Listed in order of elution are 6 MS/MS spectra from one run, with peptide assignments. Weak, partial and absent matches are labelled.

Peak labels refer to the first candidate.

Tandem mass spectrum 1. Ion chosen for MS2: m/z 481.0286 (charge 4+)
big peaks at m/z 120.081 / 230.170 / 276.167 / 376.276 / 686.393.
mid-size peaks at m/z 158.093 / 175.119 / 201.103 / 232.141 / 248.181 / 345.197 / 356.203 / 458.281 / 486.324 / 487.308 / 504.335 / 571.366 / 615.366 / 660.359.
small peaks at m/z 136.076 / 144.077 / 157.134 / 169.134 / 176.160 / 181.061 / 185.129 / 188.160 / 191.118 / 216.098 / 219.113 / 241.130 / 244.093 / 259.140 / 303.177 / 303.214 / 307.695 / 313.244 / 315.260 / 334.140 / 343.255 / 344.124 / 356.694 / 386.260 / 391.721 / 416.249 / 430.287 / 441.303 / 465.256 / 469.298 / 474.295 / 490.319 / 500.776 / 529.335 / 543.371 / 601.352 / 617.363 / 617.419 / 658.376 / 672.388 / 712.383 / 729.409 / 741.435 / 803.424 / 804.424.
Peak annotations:
376.28 → y1
504.34 → y2
486.32 → b2
307.70 → b3(2+)
729.41 → b4
487.31 → y2-17
615.37 → y3-17
469.30 → b2-17
712.38 → b4-17
356.20 → b4-18(2+)
356.69 → b4-17(2+)
391.72 → b5-18(2+)
465.26 → b6-18(2+)
500.78 → b7-18(2+)
334.14 → int(DAF)
601.35 → int(K[+229.1629]QD)
672.39 → int(K[+229.1629]QDA)
120.08 → imm F
230.17 → intact tag
Rank 1: QK[+229.1629]QDAFALASQQK[+229.1629]
Confidence: leaning

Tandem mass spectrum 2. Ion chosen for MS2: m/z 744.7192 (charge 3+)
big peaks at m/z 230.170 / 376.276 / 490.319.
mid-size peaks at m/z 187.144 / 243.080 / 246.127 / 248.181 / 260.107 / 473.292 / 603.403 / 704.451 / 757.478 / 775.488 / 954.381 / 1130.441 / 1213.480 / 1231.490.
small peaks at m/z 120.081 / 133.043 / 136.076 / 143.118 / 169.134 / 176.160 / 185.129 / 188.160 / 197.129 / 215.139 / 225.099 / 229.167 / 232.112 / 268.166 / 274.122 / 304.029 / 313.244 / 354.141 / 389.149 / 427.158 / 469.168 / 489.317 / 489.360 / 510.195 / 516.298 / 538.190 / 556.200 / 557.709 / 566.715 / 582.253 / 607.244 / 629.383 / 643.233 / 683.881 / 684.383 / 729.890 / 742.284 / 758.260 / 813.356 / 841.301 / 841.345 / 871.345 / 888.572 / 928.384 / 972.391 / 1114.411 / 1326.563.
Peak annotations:
376.28 → y1
490.32 → y2
603.40 → y3
704.45 → y4
775.49 → y5
888.57 → y6
260.11 → b2
841.35 → b7
928.38 → b8
1130.44 → b10
1231.49 → b11
473.29 → y2-17
757.48 → y5-18
1213.48 → b11-18
607.24 → b11-18(2+)
1326.56 → b12-18
232.11 → a2
813.36 → a7
185.13 → int(LA)
187.14 → int(TL-28)
197.13 → int(TL-18)
215.14 → int(TL)
225.10 → int(HS)
246.13 → int(C[+57.0215]I-28)
274.12 → int(C[+57.0215]I)
354.14 → int(SEH)
389.15 → int(C[+57.0215]ID)
427.16 → int(HSSD)
469.17 → int(DSEH)
133.04 → imm C(cam)
230.17 → intact tag
Rank 1: VC[+57.0215]IDSEHSSDTLLATLNK[+229.1629]
Confidence: confident

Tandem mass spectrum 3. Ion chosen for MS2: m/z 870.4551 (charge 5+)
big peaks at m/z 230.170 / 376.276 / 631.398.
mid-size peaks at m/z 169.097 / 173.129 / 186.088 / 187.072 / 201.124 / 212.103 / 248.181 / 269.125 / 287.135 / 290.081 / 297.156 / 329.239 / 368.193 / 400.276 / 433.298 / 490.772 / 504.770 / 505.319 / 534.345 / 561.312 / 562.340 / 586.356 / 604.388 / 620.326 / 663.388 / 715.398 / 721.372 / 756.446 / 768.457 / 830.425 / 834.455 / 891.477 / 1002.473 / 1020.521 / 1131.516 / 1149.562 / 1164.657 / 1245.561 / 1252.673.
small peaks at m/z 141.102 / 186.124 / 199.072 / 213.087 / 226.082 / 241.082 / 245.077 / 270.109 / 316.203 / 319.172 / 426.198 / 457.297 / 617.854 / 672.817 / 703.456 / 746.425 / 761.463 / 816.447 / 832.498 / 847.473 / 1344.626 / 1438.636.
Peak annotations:
376.28 → y1
433.30 → y2
534.35 → y3
631.40 → y4
316.20 → y4(2+)
768.46 → y5
1164.66 → y9
761.46 → y10(2+)
1252.67 → y19(2+)
329.24 → b1
400.28 → b2
586.36 → b3
715.40 → b4
830.43 → b5
1002.47 → b7
1131.52 → b8
1245.56 → b9
1344.63 → b10
141.10 → int(PA-28)
169.10 → int(PA)
173.13 → int(TV-28)
186.09 → int(GQ)
187.07 → int(EG)
201.12 → int(TV)
245.08 → int(ED)
269.13 → int(GQT-18)
287.14 → int(GQT)
297.16 → int(PAQ)
426.20 → int(PAQE)
230.17 → intact tag
Rank 1: [+229.1629]-VAWEDGDENVGQTVIPAQEEEGIEK[+229.1629]PAEVHPTGK[+229.1629] with an M+2 precursor
Confidence: confident

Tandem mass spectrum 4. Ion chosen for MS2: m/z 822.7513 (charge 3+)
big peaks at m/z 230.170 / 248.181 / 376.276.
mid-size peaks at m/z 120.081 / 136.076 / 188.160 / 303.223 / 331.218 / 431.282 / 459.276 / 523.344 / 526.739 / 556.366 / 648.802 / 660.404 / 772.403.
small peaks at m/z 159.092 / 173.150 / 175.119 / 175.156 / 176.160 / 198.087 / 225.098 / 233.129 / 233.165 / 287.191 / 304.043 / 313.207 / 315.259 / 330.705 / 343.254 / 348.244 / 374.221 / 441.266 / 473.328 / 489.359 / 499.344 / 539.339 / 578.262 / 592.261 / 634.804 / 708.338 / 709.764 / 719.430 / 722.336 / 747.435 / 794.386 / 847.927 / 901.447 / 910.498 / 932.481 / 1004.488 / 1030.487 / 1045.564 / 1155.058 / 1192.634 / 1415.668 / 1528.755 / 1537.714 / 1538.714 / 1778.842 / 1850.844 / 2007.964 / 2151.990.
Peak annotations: none made
Rank 1: no reliable match

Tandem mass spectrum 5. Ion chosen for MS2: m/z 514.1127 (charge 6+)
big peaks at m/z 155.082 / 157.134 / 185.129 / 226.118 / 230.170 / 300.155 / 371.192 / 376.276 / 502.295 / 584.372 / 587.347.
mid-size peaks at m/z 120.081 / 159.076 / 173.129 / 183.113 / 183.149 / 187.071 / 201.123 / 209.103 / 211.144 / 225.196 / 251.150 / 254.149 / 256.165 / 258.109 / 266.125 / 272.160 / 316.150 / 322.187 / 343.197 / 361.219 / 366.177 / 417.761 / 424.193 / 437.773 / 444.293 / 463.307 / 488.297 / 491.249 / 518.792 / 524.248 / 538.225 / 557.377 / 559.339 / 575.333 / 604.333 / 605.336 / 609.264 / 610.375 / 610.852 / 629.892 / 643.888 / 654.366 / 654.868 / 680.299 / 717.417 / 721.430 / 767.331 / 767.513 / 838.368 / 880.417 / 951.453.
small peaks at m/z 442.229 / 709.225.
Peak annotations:
376.28 → y1
584.37 → y3
721.43 → y4
361.22 → y4(2+)
417.76 → y5(2+)
518.79 → y7(2+)
575.33 → y8(2+)
610.85 → y9(2+)
654.37 → y10(2+)
185.13 → b2
300.16 → b3
371.19 → b4
157.13 → a2
272.16 → a3
343.20 → a4
226.12 → int(PGA)
256.17 → int(ALA)
258.11 → int(ADA)
266.13 → int(AGH)
316.15 → int(LSD)
322.19 → int(LHA)
366.18 → int(HLD)
230.17 → intact tag
654.87 → y10(2+)+i
Rank 1: IADALASAAGHLDDLPGALSALSDLHAHK[+229.1629]
Confidence: fairly confident

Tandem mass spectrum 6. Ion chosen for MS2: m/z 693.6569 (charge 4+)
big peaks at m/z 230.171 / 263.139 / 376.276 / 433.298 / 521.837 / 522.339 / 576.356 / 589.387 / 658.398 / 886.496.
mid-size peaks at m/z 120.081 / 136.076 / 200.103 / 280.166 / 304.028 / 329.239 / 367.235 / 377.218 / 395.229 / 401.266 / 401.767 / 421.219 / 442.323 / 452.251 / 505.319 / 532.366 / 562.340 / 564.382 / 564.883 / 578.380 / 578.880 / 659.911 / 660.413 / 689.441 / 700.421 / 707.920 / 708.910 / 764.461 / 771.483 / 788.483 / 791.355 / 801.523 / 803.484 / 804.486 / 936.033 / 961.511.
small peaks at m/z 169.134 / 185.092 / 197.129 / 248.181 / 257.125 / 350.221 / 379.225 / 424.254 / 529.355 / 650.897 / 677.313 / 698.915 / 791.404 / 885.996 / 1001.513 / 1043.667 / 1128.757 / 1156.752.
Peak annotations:
376.28 → y1
433.30 → y2
532.37 → y3
589.39 → y4
788.48 → y6
329.24 → b1
442.32 → b2
529.36 → b3
658.40 → b4
771.48 → b5
650.90 → b8(2+)
707.92 → b9(2+)
764.46 → b10(2+)
936.03 → b13(2+)
700.42 → y5-17
698.92 → b9-18(2+)
257.13 → int(AQG)
230.17 → intact tag
Rank 1: [+229.1629]-VISELN[+0.9840]GK[+229.1629]NIEDVIAQGVGK[+229.1629]
Confidence: leaning
Runners-up: [+229.1629]-VISELNGK[+229.1629]N[+0.9840]IEDVIAQGVGK[+229.1629] - doubtful

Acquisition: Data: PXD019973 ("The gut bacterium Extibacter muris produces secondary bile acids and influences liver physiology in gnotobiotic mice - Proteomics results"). Origin (species): Mus musculus. The proteins underwent trypsin digestion. Measured on Q Exactive HF.